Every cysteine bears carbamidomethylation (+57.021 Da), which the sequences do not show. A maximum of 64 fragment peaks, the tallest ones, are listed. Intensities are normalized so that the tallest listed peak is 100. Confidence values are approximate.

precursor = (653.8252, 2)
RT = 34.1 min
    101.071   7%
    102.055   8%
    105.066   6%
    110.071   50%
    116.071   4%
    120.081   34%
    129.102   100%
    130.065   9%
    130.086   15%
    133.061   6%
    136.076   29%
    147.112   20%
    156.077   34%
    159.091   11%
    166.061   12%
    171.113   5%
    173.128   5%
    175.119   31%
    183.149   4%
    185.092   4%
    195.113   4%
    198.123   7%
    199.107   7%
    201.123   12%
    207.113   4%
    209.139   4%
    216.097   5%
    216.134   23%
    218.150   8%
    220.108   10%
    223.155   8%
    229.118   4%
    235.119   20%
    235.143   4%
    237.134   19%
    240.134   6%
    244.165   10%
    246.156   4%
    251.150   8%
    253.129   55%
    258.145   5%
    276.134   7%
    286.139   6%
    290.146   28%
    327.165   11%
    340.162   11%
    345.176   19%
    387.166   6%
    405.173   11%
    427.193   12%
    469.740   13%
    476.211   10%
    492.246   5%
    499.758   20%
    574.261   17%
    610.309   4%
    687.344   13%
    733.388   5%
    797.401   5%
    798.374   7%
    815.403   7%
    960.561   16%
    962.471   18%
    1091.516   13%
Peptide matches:
- SKEFQLFSSPH 0.99
PTMs: none | Chemical formula: C60H87N15O18 | Theoretical neutral mass: 1305.6354 Da | Explained intensity: 48% | Bonds covered: 10 of 10 | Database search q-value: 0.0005 | Protein's organism: Homo sapiens | Neutral mass: 1305.636 Da | Cleavage: one end was not made by the enzyme
Marked peaks:
101.071 → Q immonium
102.055 → E immonium
110.071 → H immonium
120.081 → F immonium
156.077 → y1
185.092 → SP internal
198.123 → b2-18
199.107 → b2-17
216.134 → b2
235.119 → y2-18
240.134 → KE-18 internal
253.129 → y2
258.145 → KE internal
276.134 → FQ internal
327.165 → b3-18
340.162 → y3
345.176 → b3
387.166 → EFQ-18 internal
405.173 → EFQ internal
427.193 → y4
492.246 → b4
574.261 → y5
610.309 → y10^2
687.344 → y6
733.388 → b6
798.374 → y7-17
815.403 → y7
962.471 → y8
1091.516 → y9

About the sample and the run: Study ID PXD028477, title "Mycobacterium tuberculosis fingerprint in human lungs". The study's record names Homo sapiens and Mycobacterium tuberculosis H37Rv. Sample conditions: material: exhaled breath condensate; extract: total protein, trypsin digest. Proteins were digested with trypsin. Acquired on Q Exactive HF-X.